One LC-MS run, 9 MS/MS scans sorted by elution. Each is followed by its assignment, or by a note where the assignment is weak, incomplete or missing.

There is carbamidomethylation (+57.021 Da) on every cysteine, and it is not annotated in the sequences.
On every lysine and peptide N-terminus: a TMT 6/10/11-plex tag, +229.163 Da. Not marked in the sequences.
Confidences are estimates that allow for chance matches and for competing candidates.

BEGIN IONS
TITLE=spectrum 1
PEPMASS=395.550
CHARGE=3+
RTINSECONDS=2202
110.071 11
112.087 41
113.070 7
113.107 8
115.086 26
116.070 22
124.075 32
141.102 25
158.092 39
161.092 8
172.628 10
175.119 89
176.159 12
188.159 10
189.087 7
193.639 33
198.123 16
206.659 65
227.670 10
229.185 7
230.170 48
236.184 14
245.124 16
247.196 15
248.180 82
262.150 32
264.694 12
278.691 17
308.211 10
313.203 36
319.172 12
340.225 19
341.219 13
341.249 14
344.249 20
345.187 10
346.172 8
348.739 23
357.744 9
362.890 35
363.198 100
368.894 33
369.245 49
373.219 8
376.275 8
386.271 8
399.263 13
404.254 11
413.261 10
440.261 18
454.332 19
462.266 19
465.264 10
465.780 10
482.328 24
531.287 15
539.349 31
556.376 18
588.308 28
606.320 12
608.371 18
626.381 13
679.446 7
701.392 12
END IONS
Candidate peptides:
1. RIGS(ph)VTSR	secure
Identified fragments: 175.12 is y1 | 262.15 is y2 | 363.20 is y3 | 462.27 is y4 | 386.27 is b1 | 193.64 is b1++ | 556.38 is b3 | 278.69 is b3++ | 158.09 is y1-NH3 | 245.12 is y2-NH3 | 345.19 is y3-H2O | 346.17 is y3-NH3 | 531.29 is y5-H3PO4 | 588.31 is y6-H3PO4 | 701.39 is y7-H3PO4 | 482.33 is b2-NH3 | 539.35 is b3-NH3 | 313.20 is b4-H3PO4++ | 413.26 is b6-H3PO4++ | 362.89 is p-H3PO4+++ | 161.09 is internal-TS-CO | 189.09 is internal-TS | 112.09 is R-NH3 immonium | 230.17 is tag ion

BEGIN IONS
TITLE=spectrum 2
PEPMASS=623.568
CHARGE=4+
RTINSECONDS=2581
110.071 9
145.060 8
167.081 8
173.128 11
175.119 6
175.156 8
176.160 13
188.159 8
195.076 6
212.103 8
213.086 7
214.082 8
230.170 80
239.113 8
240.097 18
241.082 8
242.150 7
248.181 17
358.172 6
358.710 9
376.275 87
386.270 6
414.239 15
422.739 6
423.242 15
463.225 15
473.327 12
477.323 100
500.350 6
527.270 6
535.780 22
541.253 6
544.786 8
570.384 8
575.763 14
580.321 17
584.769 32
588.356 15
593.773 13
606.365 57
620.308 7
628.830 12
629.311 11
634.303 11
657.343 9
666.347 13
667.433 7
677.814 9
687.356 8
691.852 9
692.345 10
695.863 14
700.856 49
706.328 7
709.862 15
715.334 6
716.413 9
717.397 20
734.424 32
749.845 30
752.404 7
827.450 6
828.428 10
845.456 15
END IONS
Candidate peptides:
1. RRS(ph)TDSSSVSGSLQQETK	uncertain
2. RRST(ph)DSSSVSGSLQQETK	outside chance
3. RRSTDSSS(ph)VSGSLQQETK	outside chance
4. RRSTDSS(ph)SVSGSLQQETK	outside chance
Same sequence; the site is what is uncertain.
Identified fragments under the best match: 376.28 is y1 | 477.32 is y2 | 606.37 is y3 | 734.42 is y4 | 386.27 is b1 | 463.23 is b5++ | 593.77 is b8++ | 715.33 is b11++ | 588.36 is y3-H2O | 716.41 is y4-H2O | 717.40 is y4-NH3 | 358.71 is y4-H2O++ | 845.46 is y5-NH3 | 422.74 is y5-H2O++ | 692.35 is b3-NH3 | 414.24 is b5-H3PO4++ | 541.25 is b7-H2O++ | 544.79 is b8-H3PO4++ | 584.77 is b8-H2O++ | 634.30 is b9-H2O++ | 677.81 is b10-H2O++ | 666.35 is b11-H3PO4++ | 706.33 is b11-H2O++ | 709.86 is b12-H3PO4++ | 749.85 is b12-H2O++ | 145.06 is internal-SG | 242.15 is internal-LQ | 230.17 is tag ion

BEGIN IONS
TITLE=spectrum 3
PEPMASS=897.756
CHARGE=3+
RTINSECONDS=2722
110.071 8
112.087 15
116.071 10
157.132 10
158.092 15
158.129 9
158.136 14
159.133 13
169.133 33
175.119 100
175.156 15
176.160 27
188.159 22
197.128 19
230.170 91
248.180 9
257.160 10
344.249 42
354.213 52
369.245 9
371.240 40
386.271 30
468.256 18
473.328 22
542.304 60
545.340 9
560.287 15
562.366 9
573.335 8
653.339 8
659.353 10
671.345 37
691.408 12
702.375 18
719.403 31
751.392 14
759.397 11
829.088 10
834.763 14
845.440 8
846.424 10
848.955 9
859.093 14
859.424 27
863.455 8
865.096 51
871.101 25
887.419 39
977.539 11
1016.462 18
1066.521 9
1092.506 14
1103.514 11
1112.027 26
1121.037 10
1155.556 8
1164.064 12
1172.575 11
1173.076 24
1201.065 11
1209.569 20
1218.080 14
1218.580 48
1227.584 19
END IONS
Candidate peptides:
1. RGFEGSCS(ph)QKESEEGNPVR	secure
Identified fragments: 175.12 is y1 | 371.24 is y3 | 542.30 is y5 | 671.35 is y6 | 887.42 is y8 | 1016.46 is y9 | 751.39 is y11++ | 386.27 is b1 | 719.40 is b4 | 863.46 is b6 | 158.09 is y1-NH3 | 257.16 is y2-NH3 | 354.21 is y3-NH3 | 468.26 is y4-NH3 | 653.34 is y6-H2O | 573.34 is b3-NH3 | 702.38 is b4-NH3 | 759.40 is b5-NH3 | 845.44 is b6-H2O | 846.42 is b6-NH3 | 1092.51 is b8-H3PO4 | 1112.03 is b16-H3PO4++ | 562.37 is a3 | 691.41 is a4 | 865.10 is p-H3PO4+++ | 169.13 is internal-PV-CO | 197.13 is internal-PV | 112.09 is R-NH3 immonium | 230.17 is tag ion

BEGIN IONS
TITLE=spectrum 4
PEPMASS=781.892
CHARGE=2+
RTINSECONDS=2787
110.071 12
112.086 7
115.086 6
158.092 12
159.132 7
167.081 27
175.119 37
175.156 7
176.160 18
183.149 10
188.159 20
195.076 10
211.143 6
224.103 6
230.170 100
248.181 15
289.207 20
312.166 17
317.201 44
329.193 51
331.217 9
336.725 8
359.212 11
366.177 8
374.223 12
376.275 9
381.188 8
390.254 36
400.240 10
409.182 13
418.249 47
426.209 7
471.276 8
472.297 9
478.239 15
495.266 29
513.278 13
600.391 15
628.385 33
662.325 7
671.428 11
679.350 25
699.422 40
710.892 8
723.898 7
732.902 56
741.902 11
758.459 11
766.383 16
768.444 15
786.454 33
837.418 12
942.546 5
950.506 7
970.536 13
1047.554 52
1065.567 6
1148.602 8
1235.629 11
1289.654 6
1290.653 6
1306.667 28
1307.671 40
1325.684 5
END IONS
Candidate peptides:
1. STPLASPSPS(ph)PGR	favoured
2. STPLASPS(ph)PSPGR	outside chance
Same sequence; the site is what is uncertain.
Identified fragments under the best match: 175.12 is y1 | 329.19 is y3 | 317.20 is b1 | 418.25 is b2 | 628.39 is b4 | 699.42 is b5 | 786.45 is b6 | 970.54 is b8 | 158.09 is y1-NH3 | 312.17 is y3-NH3 | 495.27 is y5-H3PO4 | 679.35 is y7-H3PO4 | 766.38 is y8-H3PO4 | 837.42 is y9-H3PO4 | 950.51 is y10-H3PO4 | 1047.55 is y11-H3PO4 | 1148.60 is y12-H3PO4 | 400.24 is b2-H2O | 768.44 is b6-H2O | 289.21 is a1 | 390.25 is a2 | 600.39 is a4 | 671.43 is a5 | 758.46 is a6 | 942.55 is a8 | 732.90 is p-H3PO4++ | 183.15 is internal-PL-CO | 211.14 is internal-PL | 112.09 is R-NH3 immonium | 230.17 is tag ion

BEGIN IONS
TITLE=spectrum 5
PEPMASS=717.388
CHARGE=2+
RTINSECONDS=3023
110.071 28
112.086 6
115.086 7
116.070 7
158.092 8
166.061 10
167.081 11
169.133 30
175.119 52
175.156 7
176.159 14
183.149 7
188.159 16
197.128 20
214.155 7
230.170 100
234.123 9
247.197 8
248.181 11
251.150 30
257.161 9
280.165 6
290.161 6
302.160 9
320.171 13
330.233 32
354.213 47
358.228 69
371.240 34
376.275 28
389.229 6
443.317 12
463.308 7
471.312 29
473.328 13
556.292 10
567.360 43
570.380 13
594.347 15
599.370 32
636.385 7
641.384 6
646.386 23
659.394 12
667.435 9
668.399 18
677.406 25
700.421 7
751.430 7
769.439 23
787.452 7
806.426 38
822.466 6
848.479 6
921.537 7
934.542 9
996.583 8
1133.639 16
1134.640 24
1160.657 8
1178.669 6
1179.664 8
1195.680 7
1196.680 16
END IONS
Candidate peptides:
1. QIQTS(ph)PVPVR	secure
Identified fragments: 175.12 is y1 | 371.24 is y3 | 567.36 is y5 | 358.23 is b1 | 471.31 is b2 | 599.37 is b3 | 700.42 is b4 | 158.09 is y1-NH3 | 257.16 is y2-NH3 | 354.21 is y3-NH3 | 636.39 is y6-H3PO4 | 769.44 is b5-H3PO4 | 330.23 is a1 | 443.32 is a2 | 668.40 is p-H3PO4++ | 112.09 is R-NH3 immonium | 230.17 is tag ion

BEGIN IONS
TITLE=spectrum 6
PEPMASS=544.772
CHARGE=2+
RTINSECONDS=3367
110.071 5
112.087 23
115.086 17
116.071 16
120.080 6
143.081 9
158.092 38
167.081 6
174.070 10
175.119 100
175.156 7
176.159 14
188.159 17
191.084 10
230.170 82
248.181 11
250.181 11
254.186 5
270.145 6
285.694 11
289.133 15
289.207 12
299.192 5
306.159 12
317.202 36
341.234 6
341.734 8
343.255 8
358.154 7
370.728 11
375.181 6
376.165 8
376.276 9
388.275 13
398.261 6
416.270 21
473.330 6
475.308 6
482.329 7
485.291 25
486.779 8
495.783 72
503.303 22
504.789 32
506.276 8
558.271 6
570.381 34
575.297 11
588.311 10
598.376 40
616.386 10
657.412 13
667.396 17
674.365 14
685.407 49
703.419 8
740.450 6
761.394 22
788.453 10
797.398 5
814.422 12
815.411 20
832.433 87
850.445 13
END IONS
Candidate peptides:
1. SVSLS(ph)MR	favoured
2. SVS(ph)LSMR	outside chance
Same sequence; the site is what is uncertain.
Identified fragments under the best match: 175.12 is y1 | 306.16 is y2 | 317.20 is b1 | 416.27 is b2 | 503.30 is b3 | 616.39 is b4 | 158.09 is y1-NH3 | 289.13 is y2-NH3 | 375.18 is y3-H3PO4 | 575.30 is y5-H3PO4 | 674.37 is y6-H3PO4 | 398.26 is b2-H2O | 485.29 is b3-H2O | 598.38 is b4-H2O | 685.41 is b5-H3PO4 | 289.21 is a1 | 388.28 is a2 | 475.31 is a3 | 495.78 is p-H3PO4++ | 112.09 is R-NH3 immonium | 230.17 is tag ion

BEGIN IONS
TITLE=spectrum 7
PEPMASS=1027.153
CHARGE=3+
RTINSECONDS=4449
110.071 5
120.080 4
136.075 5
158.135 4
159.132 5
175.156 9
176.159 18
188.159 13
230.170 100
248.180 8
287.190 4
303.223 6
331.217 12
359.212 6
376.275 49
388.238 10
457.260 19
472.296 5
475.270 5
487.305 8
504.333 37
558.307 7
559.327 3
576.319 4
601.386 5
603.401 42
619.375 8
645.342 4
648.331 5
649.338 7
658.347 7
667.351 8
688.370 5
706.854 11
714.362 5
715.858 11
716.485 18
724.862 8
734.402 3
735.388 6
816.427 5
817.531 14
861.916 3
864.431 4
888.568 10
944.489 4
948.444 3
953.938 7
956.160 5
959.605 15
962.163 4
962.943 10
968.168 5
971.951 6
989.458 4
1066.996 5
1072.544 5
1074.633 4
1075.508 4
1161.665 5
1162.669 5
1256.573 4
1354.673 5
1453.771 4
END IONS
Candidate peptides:
1. TGSTS(ph)SKEDDY(ph)ESDAATIVQK	uncertain
2. TGSTSS(ph)KEDDY(ph)ESDAATIVQK	outside chance
Same sequence; the site is what is uncertain.
Identified fragments under the best match: 376.28 is y1 | 504.33 is y2 | 603.40 is y3 | 716.49 is y4 | 817.53 is y5 | 888.57 is y6 | 959.61 is y7 | 1074.63 is y8 | 1161.67 is y9 | 331.22 is b1 | 388.24 is b2 | 475.27 is b3 | 576.32 is b4 | 487.31 is y2-NH3 | 457.26 is b3-H2O | 558.31 is b4-H2O | 645.34 is b5-H3PO4 | 667.35 is b9-H3PO4++ | 724.86 is b10-H3PO4++ | 303.22 is a1 | 136.08 is Y immonium | 230.17 is tag ion | 1162.67 is y9 isotope

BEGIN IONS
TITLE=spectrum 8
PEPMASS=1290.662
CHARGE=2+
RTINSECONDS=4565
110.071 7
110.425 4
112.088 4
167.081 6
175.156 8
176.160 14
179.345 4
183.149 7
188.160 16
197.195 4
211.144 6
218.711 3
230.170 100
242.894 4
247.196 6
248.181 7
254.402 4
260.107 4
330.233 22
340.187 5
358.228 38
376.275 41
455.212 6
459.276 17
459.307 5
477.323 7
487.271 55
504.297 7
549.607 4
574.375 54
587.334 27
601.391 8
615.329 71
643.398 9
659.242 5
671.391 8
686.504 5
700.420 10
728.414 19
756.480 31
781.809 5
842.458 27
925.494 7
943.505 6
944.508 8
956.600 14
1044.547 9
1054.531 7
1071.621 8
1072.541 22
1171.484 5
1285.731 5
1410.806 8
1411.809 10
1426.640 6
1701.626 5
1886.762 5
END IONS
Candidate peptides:
1. QEQINTEPLEDTVLS(ph)PTK	secure
Identified fragments: 376.28 is y1 | 477.32 is y2 | 574.38 is y3 | 358.23 is b1 | 487.27 is b2 | 615.33 is b3 | 728.41 is b4 | 842.46 is b5 | 943.51 is b6 | 1072.54 is b7 | 643.40 is y4-H3PO4 | 756.48 is y5-H3PO4 | 956.60 is y7-H3PO4 | 1071.62 is y8-H3PO4 | 1410.81 is y11-H3PO4 | 925.49 is b6-H2O | 1054.53 is b7-H2O | 330.23 is a1 | 459.28 is a2 | 587.33 is a3 | 700.42 is a4 | 1044.55 is a7 | 183.15 is internal-PL-CO | 211.14 is internal-PL | 340.19 is internal-EPL | 455.21 is internal-PLED | 230.17 is tag ion | 1411.81 is y11-H3PO4 isotope

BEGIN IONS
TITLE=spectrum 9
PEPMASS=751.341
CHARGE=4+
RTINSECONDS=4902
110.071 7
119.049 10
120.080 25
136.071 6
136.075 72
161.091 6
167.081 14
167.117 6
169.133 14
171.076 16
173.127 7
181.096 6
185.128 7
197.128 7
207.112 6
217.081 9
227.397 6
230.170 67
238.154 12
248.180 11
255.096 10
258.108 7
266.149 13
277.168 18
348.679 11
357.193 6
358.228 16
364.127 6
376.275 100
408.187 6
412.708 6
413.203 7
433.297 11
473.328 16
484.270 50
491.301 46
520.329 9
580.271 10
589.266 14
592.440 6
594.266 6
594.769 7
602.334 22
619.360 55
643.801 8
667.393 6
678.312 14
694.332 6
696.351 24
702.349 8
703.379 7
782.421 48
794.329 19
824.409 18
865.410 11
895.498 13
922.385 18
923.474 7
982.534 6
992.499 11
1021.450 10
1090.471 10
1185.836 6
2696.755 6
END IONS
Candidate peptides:
1. QGS(ph)PDQVS(ph)PVSEMTSTSLYQDK	secure
Identified fragments: 376.28 is y1 | 491.30 is y2 | 619.36 is y3 | 782.42 is y4 | 895.50 is y5 | 982.53 is y6 | 358.23 is b1 | 794.33 is b5 | 922.39 is b6 | 1021.45 is b7 | 602.33 is y3-NH3 | 484.27 is b3-H3PO4 | 696.35 is b5-H3PO4 | 824.41 is b6-H3PO4 | 923.47 is b7-H3PO4 | 1090.47 is b8-H3PO4 | 169.13 is internal-PV-CO | 197.13 is internal-PV | 217.08 is internal-SE | 364.13 is internal-VS(ph)P | 413.20 is internal-PVSE | 136.08 is Y immonium | 230.17 is tag ion

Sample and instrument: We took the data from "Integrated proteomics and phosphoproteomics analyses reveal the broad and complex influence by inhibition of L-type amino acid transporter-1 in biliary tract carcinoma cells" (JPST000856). Species: Homo sapiens. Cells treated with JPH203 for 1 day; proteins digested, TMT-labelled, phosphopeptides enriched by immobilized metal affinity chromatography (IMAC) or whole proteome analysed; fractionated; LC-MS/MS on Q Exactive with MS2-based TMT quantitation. Conditions of this sample: strain: KKU-100; material: biliary tract cancer cells; extract: IMAC phosphopeptide enrichment. Proteins were cut into peptides with trypsin. Mass spectrometer: Q Exactive.